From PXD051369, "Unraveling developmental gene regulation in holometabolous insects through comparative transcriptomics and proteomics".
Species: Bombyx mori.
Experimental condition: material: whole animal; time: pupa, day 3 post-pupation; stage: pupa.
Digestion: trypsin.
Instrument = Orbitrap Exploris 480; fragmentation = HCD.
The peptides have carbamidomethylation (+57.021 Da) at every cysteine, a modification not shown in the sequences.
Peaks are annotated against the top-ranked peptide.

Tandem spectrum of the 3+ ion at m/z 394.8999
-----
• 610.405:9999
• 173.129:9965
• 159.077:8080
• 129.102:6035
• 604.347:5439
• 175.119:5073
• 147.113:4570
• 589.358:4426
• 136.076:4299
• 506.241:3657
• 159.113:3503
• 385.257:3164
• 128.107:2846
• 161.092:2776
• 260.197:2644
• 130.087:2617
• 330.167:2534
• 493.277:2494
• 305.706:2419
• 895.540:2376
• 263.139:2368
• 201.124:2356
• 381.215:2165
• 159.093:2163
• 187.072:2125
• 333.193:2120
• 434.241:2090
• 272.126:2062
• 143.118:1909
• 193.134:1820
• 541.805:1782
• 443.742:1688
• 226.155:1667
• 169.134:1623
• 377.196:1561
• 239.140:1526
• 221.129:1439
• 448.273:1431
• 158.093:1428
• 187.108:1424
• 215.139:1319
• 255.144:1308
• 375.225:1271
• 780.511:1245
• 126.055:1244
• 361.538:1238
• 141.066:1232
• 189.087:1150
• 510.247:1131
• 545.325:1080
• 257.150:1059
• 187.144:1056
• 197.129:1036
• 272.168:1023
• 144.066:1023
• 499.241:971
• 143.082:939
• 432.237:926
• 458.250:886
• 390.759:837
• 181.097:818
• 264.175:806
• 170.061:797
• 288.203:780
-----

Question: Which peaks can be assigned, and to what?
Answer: y1 175.119, y2 288.203, y3 385.257, y3^2 193.134, y5 610.405, y5^2 305.706, y7 780.511, y7^2 390.759, y8 895.540, y8^2 448.273, b2 189.087, y1-NH3 158.093, a2 161.092, internal-VDG 272.126

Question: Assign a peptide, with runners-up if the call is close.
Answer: TSVDGLPKPLR - very high, 99%